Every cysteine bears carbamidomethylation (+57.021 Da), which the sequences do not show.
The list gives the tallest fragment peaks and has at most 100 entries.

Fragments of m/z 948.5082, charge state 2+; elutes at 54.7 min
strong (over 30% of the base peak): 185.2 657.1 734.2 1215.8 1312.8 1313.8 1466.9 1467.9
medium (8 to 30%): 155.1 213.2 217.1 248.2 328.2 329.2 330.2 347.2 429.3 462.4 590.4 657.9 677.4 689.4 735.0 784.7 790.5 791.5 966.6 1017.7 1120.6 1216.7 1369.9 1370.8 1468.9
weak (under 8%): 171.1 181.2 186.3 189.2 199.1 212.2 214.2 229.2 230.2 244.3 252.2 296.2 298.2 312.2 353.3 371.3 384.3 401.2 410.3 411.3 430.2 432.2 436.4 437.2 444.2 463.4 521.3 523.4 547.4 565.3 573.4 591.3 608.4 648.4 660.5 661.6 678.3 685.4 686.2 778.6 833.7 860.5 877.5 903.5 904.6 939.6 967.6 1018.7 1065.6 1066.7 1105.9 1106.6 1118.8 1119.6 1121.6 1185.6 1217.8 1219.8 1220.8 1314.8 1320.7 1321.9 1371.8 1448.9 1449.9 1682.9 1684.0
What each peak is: 185.2 = a2; 213.2 = b2; 230.2 = y2-H2O; 248.2 = y2; 328.2 = b3; 330.2 = y3-NH3; 347.2 = y3; 411.3 = b4-H2O; 429.3 = b4; 430.2 = b4 isotope; 444.2 = y4-H2O; 462.4 = y4; 463.4 = y4 isotope; 565.3 = b6-H2O; 573.4 = y5-NH3; 590.4 = y5; 591.3 = y5 isotope; 608.4 = y11++; 657.1 = y12++; 685.4 = y13++; 689.4 = y6; 734.2 = y14++; 784.7 = y15++; 790.5 = y7; 791.5 = y7 isotope; 860.5 = b9-H2O; 903.5 = y8; 1017.7 = y9; 1018.7 = y9 isotope; 1118.8 = y10; 1215.8 = y11; 1216.7 = y11 isotope; 1312.8 = y12; 1369.9 = y13; 1370.8 = y13 isotope; 1448.9 = y14-H2O; 1449.9 = y14-NH3; 1466.9 = y14; 1682.9 = y16; 1684.0 = y16 isotope
Top candidate: VLDTPGPPTNITVQDVTK with an M+1 precursor
Estimated confidence: probable, 90%
Modifications: none
Molecular formula: C83H139N21O29
Share of listed intensity explained: 62%
From protein: Titin (TTN, Q8WZ42)
Protein positions: 27201-27218
Measured neutral mass: 1895.002 Da (M+1 peak)
Stretches of unproven order: V1-L2, T17-K18

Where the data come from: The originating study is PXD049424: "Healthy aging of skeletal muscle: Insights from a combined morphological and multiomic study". Species sampled: Homo sapiens. Sample conditions: material: skeletal muscle biopsy; clinical group: healthy (no neuromuscular disorder); extract: whole tissue protein lysate, tryptic digest. Proteolytic enzyme: trypsin. Instrument: Orbitrap Fusion Lumos, HCD. Expect fragment mass errors of up to 0.5 m/z.